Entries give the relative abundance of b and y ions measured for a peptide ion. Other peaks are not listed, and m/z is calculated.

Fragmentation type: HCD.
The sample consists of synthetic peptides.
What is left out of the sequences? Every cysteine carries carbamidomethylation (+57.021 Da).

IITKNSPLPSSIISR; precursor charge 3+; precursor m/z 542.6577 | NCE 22
227.175 : 14 "b2"
262.151 : 1 "y2"
375.235 : 6 "y3"
377.727 : 27 "b7^2"
380.222 : 100 "y7^2"
434.269 : 17 "b8^2"
482.795 : 3 "b9^2"
488.319 : 3 "y4"
526.311 : 2 "b10^2"
575.351 : 7 "y5"
649.875 : 1 "y12^2"
657.393 : 4 "b6"
662.383 : 8 "y6"
700.399 : 39 "y13^2"
754.446 : 2 "b7"
756.941 : 4 "y14^2"
759.436 : 52 "y7"
867.530 : 31 "b8"

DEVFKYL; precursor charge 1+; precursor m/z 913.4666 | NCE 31
245.077 : 85 "b2"
295.165 : 7 "y2"
344.145 : 100 "b3"
423.260 : 32 "y3"
491.214 : 16 "b4"
570.329 : 11 "y4"
619.309 : 5 "b5"
669.397 : 2 "y5"
782.372 : 34 "b6"
798.440 : 1 "y6"

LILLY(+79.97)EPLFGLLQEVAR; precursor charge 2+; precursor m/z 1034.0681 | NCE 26
175.119 : 5 "y1"
227.175 : 21 "b2"
246.156 : 8 "y2"
340.259 : 36 "b3"
345.224 : 4 "y3"
453.344 : 8 "b4"
474.267 : 7 "y4"
602.326 : 9 "y5"
621.864 : 5 "y11^2"
715.410 : 13 "y6"
807.900 : 1 "y13^2"
825.416 : 24 "b6"
828.494 : 5 "y7"
864.442 : 12 "y14^2"
885.515 : 35 "y8"
920.984 : 27 "y15^2"
922.469 : 1 "b7"
1032.584 : 25 "y9"
1035.553 : 7 "b8"
1145.668 : 4 "y10"
1182.621 : 6 "b9"
1239.642 : 3 "b10"
1242.720 : 100 "y11"
1352.727 : 1 "b11"
1371.763 : 31 "y12"
1465.811 : 1 "b12"
1614.793 : 22 "y13"
1727.877 : 6 "y14"
1840.961 : 1 "y15"

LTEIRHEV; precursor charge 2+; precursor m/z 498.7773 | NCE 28
118.086 : 5 "y1"
215.139 : 19 "b2"
375.716 : 8 "b6^2"
384.188 : 8 "y3"
391.711 : 16 "y6^2"
440.238 : 50 "b7^2"
442.235 : 75 "y7^2"
540.289 : 21 "y4"
613.367 : 8 "b5"
653.373 : 30 "y5"
750.426 : 18 "b6"
782.416 : 100 "y6"
883.463 : 70 "y7"